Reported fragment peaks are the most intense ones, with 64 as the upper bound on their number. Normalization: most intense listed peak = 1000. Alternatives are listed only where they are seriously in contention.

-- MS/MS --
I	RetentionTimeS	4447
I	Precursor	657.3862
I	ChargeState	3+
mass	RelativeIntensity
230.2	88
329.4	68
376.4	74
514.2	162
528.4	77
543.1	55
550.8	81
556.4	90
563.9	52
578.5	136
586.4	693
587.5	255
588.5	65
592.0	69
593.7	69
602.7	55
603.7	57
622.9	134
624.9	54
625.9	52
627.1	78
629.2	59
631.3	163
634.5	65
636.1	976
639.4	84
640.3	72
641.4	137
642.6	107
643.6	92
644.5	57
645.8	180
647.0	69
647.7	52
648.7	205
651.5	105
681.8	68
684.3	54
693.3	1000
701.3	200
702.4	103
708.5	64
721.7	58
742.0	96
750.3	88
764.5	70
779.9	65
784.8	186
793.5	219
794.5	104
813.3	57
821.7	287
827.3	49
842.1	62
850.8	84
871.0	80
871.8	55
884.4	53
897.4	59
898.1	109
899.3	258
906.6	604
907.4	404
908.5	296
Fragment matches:
329.4 b1
528.4 a3
556.4 b3
586.4 y6
587.5 y6 iso1
641.4 a4
693.3 b8 2+
701.3 y7
702.4 y7 iso1
750.3 b10 2+
764.5 y12 2+
793.5 b11 2+
821.7 y13 2+
842.1 b12 2+
Ranked matches: {"(tmt)-VNLIK(tmt)QDDGGSPIR": "high, 99%"}
Modified residues: a TMT 6/10/11-plex tag on the N-terminus and a TMT 6/10/11-plex tag on K5; Elemental formula: C80[13C]8H150N22[15N]2O26; Bond coverage: 8 of 13; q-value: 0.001; From protein: Neural cell adhesion molecule 1 (NCAM1, P13591); Position in protein: 630-643

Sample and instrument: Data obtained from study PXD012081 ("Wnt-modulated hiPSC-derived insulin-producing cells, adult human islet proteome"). The sample material stems from Homo sapiens. The sample: run type: fraction series; material: hiPSC-derived pancreatic endocrine cells and adult pancreatic islets (mixed in TMT pool); extract: basic pH reversed-phase peptide fraction. The protease here was trypsin. Fragment spectra were generated by CID and measured on Orbitrap Fusion. Fragments were measured at unit resolution, so match them within 0.5 m/z.